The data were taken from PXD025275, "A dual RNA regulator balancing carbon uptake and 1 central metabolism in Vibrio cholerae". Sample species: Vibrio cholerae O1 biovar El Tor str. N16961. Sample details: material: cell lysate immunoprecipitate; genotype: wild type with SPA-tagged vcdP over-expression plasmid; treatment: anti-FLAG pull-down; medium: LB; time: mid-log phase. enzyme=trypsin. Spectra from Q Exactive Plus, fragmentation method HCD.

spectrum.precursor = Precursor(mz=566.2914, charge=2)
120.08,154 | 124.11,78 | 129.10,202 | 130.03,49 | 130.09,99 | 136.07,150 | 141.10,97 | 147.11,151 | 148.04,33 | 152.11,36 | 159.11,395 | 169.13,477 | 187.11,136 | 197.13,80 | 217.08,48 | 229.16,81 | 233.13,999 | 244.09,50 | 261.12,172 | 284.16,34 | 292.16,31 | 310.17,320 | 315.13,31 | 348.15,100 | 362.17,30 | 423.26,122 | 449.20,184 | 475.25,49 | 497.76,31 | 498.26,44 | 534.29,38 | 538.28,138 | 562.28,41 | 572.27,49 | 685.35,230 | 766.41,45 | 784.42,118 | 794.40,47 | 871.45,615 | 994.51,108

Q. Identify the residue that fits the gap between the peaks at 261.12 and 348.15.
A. Peak-to-peak difference 87.03; matches serine (S), residue mass 87.03.

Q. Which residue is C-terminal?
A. K, lysine.

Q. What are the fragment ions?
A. {"147.11": "y1 +K", "310.17": "y2 +Y", "423.26": "y3 +I", "538.28": "y4 +D", "685.35": "y5 +F", "784.42": "y6 +V", "871.45": "y7 +S", "261.12": "b2 +M[+15.9949]I", "348.15": "b3 +S", "129.10": "y1-H2O", "130.09": "y1-NH3", "292.16": "y2-H2O", "766.41": "y6-H2O", "197.13": "b2-CH4SO", "284.16": "b3-CH4SO", "233.13": "a2", "534.29": "prec-CH4SO++", "159.11": "SV-CO internal", "187.11": "SV internal", "362.17": "VFD internal", "449.20": "SVFD internal", "475.25": "VFDI internal", "120.08": "Imm-F", "136.07": "Imm-Y"}

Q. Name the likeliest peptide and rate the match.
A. {"M[+15.9949]ISVFDIYK": "99%"}